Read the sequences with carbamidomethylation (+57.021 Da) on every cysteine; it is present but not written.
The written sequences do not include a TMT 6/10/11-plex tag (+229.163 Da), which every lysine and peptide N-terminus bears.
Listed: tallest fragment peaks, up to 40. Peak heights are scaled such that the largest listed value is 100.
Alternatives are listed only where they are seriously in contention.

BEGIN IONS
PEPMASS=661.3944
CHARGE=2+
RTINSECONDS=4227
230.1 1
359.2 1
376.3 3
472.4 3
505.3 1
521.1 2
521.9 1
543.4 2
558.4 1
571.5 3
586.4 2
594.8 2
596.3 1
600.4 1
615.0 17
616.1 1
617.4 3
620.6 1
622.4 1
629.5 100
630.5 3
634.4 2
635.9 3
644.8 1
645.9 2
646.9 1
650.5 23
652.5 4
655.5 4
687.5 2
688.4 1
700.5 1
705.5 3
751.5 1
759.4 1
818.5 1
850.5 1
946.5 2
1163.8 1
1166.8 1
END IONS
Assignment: ELVEM[+15.9949]VK (0.90)
Modified residues: oxidation on M5; Chemical formula: C53[13C]8H106N10[15N]2O17S; Precursor error: +1.0 ppm; Bond coverage: 4 of 6; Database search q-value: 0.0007; Protein: DnaJ homolog subfamily C member 2 (DNAJC2, Q99543); Measured neutral mass: 1320.774 Da; Order not shown by the fragments: E1-L2, M5-V6
Identified fragments: parent-H2O^2 = 652.5; b2 = 472.4; y1 = 376.3; b3 = 571.5; a3 = 543.4; b6 = 946.5; b4 = 700.5

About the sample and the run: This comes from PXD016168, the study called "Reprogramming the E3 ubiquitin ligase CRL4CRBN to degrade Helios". In terms of species, the sample is from Homo sapiens. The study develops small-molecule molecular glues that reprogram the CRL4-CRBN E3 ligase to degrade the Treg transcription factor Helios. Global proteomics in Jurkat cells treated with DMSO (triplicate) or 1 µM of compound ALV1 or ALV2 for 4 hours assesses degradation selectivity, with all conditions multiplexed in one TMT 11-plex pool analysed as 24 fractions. Sample conditions: run type: fraction series; strain: Jurkat; material: cells; health: T-cell acute lymphoblastic leukemia cell line; time: 4 hours; tmt channels: vehicle (DMSO) x3, ALV1 1 µM, ALV2 1 µM; fraction: 20. The digesting enzyme was trypsin. How were the spectra acquired? On Orbitrap Fusion Lumos, using CID. Fragment m/z values are accurate only to about 0.5.